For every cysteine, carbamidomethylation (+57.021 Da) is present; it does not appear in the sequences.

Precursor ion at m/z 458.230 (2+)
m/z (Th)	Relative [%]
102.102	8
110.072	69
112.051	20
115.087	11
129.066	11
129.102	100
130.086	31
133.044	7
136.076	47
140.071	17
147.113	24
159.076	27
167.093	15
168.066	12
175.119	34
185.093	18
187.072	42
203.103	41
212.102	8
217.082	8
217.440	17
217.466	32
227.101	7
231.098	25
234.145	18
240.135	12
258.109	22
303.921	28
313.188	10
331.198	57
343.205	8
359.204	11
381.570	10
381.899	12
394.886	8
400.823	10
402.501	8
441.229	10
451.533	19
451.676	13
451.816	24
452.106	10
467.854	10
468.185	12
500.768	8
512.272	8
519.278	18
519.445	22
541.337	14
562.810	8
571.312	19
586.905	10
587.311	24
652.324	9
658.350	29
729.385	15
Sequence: DAAAEVPSR 99%
Molecular formula: C37H62N12O15
Theoretical neutral mass: 914.4458 Da
Explained intensity: 18%
Backbone bonds with an ion: 5 of 8
Source protein: Chromogranin-A (Chga, P26339)
Residues: 139-147
Organism: Mus musculus
Order taken from the database: D1-A2, E5-V6, P7-S8
Ion assignments: y1 +R = 175.119; y3 +PS = 359.204; y5 +EV = 587.311; y6 +A = 658.350; y7 +A = 729.385; b2 +DA = 187.072; b3 +A = 258.109; a2 = 159.076

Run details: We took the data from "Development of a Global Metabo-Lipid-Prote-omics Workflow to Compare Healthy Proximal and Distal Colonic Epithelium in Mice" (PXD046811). Species: Mus musculus. Conditions of this sample: genotype: wild type; health: healthy. Proteins were digested with trypsin. The measurements used Q Exactive HF-X as the mass spectrometer and HCD for fragmentation.